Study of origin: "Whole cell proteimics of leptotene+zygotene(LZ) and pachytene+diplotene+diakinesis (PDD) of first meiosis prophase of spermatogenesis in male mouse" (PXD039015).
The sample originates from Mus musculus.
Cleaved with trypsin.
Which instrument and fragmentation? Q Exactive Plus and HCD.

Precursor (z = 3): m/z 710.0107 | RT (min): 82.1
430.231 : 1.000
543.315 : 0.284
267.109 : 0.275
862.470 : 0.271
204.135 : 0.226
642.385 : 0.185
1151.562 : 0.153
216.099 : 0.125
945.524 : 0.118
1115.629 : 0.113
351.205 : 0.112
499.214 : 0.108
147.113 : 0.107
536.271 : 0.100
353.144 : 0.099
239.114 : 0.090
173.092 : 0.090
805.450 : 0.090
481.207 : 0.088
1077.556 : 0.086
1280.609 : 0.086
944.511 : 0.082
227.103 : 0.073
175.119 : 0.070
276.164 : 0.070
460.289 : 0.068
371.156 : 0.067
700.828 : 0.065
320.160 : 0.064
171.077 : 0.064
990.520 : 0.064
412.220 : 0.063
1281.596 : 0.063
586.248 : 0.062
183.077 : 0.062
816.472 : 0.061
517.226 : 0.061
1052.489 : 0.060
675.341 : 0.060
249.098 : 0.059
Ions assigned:
147.113: y(1)
173.092: a(2)
183.077: b(2)-H2O
204.135: y(2)
216.099: internal QS
227.103: internal PE
320.160: internal GYV
371.156: b(4)-H2O
412.220: y(4)-H2O
430.231: y(4)
499.214: b(5)-H2O
517.226: b(5)
543.315: y(5)
586.248: b(6)-H2O
642.385: y(6)
805.450: y(7)
862.470: y(8)
990.520: y(9)
1077.556: y(10)
Proposed peptide: EASTQSSSATTSQGYVLPEGK (0.99)
Elemental formula: C88H142N24O37 | Theoretical neutral mass: 2126.9968 Da | Error: +6.3 ppm | Share of listed intensity explained: 61% | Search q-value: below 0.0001 | Protein match: Deleted in azoospermia-like (Dazl, Q64368) | Position in protein: 16-36 | Neutral mass: 2127.010 Da | Order not shown by the fragments: E1-Q5, S6-T11, P18-E19